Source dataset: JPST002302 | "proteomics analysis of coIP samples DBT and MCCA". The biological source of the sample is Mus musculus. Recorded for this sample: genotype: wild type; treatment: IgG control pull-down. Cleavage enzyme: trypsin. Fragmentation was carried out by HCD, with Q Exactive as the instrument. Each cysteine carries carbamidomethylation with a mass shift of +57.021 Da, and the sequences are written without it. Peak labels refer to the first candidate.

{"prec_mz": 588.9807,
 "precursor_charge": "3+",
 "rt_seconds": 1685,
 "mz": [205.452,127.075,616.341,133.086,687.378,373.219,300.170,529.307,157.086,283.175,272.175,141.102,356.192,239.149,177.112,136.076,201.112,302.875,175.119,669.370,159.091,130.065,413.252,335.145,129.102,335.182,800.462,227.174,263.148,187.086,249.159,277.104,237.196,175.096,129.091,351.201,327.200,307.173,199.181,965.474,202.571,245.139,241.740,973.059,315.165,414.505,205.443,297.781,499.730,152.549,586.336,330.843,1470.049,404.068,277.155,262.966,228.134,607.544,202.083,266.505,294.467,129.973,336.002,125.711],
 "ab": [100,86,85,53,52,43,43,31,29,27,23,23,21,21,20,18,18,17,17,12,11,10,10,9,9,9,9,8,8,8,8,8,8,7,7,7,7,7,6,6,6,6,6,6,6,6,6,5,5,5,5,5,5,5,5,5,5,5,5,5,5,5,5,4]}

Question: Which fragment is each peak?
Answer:
175.119 → y1 +R
373.219 → y3 +PT
529.307 → y5 +GV
616.341 → y6 +S
687.378 → y7 +A
800.462 → y8 +L
300.170 → b2 +LW
413.252 → b3 +I
965.474 → b8
356.192 → y3-NH3
228.134 → y4-NH3++
669.370 → y7-H2O
272.175 → a2
315.165 → int SNL
136.076 → imm. Y
159.091 → imm. W

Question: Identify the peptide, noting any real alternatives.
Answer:
#1 LWIYSTSNLASGVPTR: firm

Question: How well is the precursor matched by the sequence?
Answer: A theoretical m/z of 588.9808 puts the error at -0.2 ppm.